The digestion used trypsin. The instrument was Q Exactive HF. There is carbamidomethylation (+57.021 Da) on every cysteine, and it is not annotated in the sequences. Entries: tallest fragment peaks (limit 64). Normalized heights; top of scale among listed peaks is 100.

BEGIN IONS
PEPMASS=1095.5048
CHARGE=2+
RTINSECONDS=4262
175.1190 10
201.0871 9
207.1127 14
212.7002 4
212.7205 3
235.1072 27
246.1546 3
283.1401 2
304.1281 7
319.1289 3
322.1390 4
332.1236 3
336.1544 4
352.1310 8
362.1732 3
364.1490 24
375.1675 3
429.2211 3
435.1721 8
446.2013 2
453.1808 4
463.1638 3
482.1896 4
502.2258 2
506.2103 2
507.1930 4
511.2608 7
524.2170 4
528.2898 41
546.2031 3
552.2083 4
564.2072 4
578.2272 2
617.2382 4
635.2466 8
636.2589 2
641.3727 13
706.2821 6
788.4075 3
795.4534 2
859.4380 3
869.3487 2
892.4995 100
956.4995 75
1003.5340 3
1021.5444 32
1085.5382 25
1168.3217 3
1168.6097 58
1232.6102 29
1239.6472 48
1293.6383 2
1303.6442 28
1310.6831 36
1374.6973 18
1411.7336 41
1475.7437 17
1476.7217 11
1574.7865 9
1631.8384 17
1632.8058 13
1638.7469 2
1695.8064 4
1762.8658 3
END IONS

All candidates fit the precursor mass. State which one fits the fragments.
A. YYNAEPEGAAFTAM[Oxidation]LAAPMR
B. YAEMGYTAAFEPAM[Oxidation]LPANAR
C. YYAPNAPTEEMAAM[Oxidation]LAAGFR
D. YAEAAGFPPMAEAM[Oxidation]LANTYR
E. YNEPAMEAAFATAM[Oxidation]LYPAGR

B (YAEMGYTAAFEPAM[Oxidation]LPANAR). Matched b and y ions by option: 1 for A, 16 for B, 2 for C, 3 for D and 2 for E.

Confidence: 0.99
Peak assignments: y1 = 175.1190 | int AE = 201.0871 | a2 = 207.1127 | b2 = 235.1072 | y2 = 246.1546 | int PAN = 283.1401 | int GYT-18 = 304.1281 | int GYT = 322.1390 | a3 = 336.1544 | int MGY = 352.1310 | b3 = 364.1490 | int MGYT = 453.1808 | y5-17 = 511.2608 | a5 = 524.2170 | y5 = 528.2898 | b5 = 552.2083 | y6 = 641.3727 | y7 = 788.4075 | y8 = 859.4380 | b8-18 = 869.3487 | y9-64 = 892.4995 | y9 = 956.4995 | y10-64 = 1021.5444 | y10 = 1085.5382 | y11-64 = 1168.6097 | y11 = 1232.6102 | y12-64 = 1239.6472 | y12 = 1303.6442 | y13-64 = 1310.6831 | y13 = 1374.6973 | y14-64 = 1411.7336 | y14 = 1475.7437 | y15-64 = 1574.7865 | y16 = 1695.8064 | y17-64 = 1762.8658